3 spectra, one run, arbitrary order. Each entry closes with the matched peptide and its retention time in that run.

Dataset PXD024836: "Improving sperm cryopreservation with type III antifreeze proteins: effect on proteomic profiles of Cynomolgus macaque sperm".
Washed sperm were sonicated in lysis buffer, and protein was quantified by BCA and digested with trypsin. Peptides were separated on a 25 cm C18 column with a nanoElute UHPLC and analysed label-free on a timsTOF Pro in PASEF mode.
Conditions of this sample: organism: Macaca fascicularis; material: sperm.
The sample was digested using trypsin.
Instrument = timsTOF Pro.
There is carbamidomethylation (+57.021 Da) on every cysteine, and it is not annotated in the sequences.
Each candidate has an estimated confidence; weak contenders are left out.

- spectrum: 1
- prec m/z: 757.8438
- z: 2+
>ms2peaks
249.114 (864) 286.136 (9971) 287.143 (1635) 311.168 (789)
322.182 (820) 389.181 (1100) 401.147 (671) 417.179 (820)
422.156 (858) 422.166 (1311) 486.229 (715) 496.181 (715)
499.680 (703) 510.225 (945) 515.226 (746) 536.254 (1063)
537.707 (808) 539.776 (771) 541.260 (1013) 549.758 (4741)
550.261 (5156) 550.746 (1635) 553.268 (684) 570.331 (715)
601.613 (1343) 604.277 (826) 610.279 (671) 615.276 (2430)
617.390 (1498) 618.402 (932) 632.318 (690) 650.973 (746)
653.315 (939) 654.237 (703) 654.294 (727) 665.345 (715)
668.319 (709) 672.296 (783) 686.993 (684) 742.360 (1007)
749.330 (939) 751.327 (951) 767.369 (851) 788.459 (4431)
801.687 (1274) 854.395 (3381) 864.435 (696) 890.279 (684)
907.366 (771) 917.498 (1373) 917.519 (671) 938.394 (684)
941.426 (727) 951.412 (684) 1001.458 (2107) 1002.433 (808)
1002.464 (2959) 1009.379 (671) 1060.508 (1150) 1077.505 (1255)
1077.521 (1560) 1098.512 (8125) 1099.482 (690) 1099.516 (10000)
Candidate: GLDMPFSNTTEFR (0.99)
Fragment ions: {"322.182": "y2+", "653.315": "y5+", "767.369": "y6+", "854.395": "y7+", "1001.458": "y8+", "1098.512": "y9+", "549.758": "y9++", "615.276": "y10++", "286.136": "b3+", "417.179": "b4+", "389.181": "a4+", "749.330": "parent-NH3++", "550.261": "y9++ isotope", "1099.516": "y9+ isotope"}
Elution time: 51.0 minutes

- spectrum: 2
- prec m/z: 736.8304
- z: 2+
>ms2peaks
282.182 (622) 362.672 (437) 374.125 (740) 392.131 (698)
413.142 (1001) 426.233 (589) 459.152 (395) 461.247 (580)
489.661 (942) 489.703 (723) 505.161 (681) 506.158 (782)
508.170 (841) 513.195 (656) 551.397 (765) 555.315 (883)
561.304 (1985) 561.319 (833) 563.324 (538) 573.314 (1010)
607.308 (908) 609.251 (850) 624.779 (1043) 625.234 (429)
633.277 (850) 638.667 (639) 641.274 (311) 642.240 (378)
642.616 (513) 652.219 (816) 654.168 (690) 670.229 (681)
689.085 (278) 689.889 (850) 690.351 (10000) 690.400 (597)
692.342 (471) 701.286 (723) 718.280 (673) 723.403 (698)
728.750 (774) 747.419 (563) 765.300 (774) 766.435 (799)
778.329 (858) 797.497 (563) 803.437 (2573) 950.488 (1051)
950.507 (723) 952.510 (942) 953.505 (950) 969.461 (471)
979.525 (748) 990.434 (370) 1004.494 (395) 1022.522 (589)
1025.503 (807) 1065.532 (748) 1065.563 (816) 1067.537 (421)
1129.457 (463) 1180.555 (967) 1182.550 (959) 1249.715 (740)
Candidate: EYDDFIECLLR (0.99)
Fragment ions: {"561.319": "y4+", "690.351": "y5+", "803.437": "y6+", "950.507": "y7+", "1065.532": "y8+", "1180.555": "y9+", "670.229": "b5+", "652.219": "b5-H2O+", "765.300": "b6-H2O+"}
Elution time: 75.0 minutes

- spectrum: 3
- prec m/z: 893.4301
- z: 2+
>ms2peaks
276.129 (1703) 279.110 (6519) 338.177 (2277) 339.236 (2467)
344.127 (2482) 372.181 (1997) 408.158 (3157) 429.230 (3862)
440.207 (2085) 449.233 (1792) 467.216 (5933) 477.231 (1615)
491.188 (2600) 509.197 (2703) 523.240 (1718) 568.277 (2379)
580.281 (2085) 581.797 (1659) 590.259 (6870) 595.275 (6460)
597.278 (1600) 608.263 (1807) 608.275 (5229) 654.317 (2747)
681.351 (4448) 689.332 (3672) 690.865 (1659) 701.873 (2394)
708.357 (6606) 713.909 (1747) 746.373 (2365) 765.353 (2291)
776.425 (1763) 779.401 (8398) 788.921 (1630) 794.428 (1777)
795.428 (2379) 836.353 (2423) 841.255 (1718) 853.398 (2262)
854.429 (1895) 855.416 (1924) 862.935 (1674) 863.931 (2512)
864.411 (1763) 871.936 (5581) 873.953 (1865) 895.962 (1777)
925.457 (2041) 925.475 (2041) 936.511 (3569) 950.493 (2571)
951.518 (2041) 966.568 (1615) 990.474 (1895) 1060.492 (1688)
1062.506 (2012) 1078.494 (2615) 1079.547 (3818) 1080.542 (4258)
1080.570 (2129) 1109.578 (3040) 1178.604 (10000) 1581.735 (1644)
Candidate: FMETVVEK(+43.01)ALQEYR (0.90)
Fragment ions: {"338.177": "y2+", "467.216": "y3+", "595.275": "y4+", "708.357": "y5+", "779.401": "y6+", "950.493": "y7+", "1079.547": "y8+", "1178.604": "y9+", "279.110": "b2+", "408.158": "b3+", "509.197": "b4+", "608.275": "b5+", "1078.494": "b9+", "1062.506": "y8-NH3+", "681.351": "y11-NH3++", "491.188": "b4-H2O+", "590.259": "b5-H2O+", "689.332": "b6-H2O+", "990.474": "b8-NH3+", "1060.492": "b9-H2O+", "372.181": "int. EK(+43.01)A", "429.230": "int. ETVV", "1080.542": "y8+ isotope"}
Elution time: 68.4 minutes